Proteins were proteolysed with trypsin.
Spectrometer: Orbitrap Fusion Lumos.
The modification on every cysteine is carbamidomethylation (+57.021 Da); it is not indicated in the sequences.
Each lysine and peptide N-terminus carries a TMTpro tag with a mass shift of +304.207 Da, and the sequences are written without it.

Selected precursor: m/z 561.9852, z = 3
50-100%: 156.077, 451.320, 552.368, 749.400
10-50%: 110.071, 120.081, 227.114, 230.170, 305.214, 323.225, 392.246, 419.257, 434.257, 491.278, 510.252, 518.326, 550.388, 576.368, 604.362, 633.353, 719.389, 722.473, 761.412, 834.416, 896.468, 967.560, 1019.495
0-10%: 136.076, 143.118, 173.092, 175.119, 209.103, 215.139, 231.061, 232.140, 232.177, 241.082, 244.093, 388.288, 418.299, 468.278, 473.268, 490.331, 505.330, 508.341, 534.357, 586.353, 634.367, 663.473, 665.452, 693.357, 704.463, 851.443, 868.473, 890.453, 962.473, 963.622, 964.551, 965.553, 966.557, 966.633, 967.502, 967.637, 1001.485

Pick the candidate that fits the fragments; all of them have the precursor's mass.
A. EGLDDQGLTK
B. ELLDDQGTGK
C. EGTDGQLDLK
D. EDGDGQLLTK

Result: A, EGLDDQGLTK. Matched ions (b and y): 12 for A, 3 for B, 3 for C and 6 for D.

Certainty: 0.99
Peak identities: 215.139 [int. LT]; 231.061 [int. DD]; 244.093 [int. DQ]; 305.214 [tag ion]; 434.257 [b1]; 451.320 [y1]; 473.268 [b2-H2O]; 491.278 [b2]; 534.357 [y2-H2O]; 552.368 [y2]; 576.368 [a3]; 586.353 [b3-H2O]; 604.362 [b3]; 665.452 [y3]; 704.463 [y4-H2O]; 719.389 [b4]; 722.473 [y4]; 834.416 [b5]; 962.473 [b6]; 965.553 [y6]; 966.557 [y6 M+1]; 1001.485 [b7-H2O]; 1019.495 [b7]